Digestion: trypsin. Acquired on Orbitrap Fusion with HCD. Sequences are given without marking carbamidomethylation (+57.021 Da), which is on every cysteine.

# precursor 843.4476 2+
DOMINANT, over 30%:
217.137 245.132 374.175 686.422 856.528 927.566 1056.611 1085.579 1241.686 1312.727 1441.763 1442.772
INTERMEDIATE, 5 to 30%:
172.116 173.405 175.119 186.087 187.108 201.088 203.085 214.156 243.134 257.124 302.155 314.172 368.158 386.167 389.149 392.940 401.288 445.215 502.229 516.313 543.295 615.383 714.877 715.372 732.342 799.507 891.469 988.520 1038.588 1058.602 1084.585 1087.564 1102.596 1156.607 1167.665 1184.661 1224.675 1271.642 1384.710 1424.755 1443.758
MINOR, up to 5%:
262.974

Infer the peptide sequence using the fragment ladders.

From precursor m/z 843.4476 and charge 2+, the neutral mass comes to 1684.881 Da.

y series, read from the C-terminus, starting from water plus a proton (19.018):
y1 175.119: +156.101 = R
y3 401.288: +226.169 = maybe L/I + L/I
y4 516.313: +115.025 = D
y5 615.383: +99.070 = V
y6 686.422: +71.039 = A
y7 799.507: +113.085 = L/I
y8 856.528: +57.021 = G
y9 927.566: +71.038 = A
y10 1056.611: +129.045 = E
y11 1184.661: +128.050 = Q
y12 1241.686: +57.025 = G
y13 1312.727: +71.041 = A
y14 1441.763: +129.036 = E
From the last y ion to the whole peptide (MH+): 244.12 = a gap consistent with F + P, or L/I + M

b ions in order from the N-terminus, measured from a proton (1.007):
b2 245.132: +244.125 = a gap consistent with F + P, or L/I + M
b3 374.175: +129.043 = E
b4 445.215: +71.040 = A
b5 502.229: +57.014 = G

Together the steps give [gap 244.125]EAGQEAGLAVD[gap 226.169]R, with each open stretch written as its mass. L is written for L/I.

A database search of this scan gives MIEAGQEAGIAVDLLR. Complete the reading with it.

The gap of 244.125 is MI, calculated 244.125.
The gap of 226.169 is LL, calculated 226.168.
Total: 1684.882 Da calculated, 1684.881 Da from the precursor.

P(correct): 0.99
Marked peaks: y_1 175.119; internal GQ 186.087; internal EA 201.088; a_2 217.137; internal IE 243.134; b_2 245.132; internal AGQ 257.124; internal IEA 314.172; b_3 374.175; internal EAGQ 386.167; y_3 401.288; b_4 445.215; b_5 502.229; y_4 516.313; y_5 615.383; y_6 686.422; y_7 799.507; y_8 856.528; y_9 927.566; y_10-18 1038.588; y_10 1056.611; y_11 1184.661; y_12-17 1224.675; y_12 1241.686; y_13 1312.727; y_14-17 1424.755; y_14 1441.763; y_14 iso1 1442.772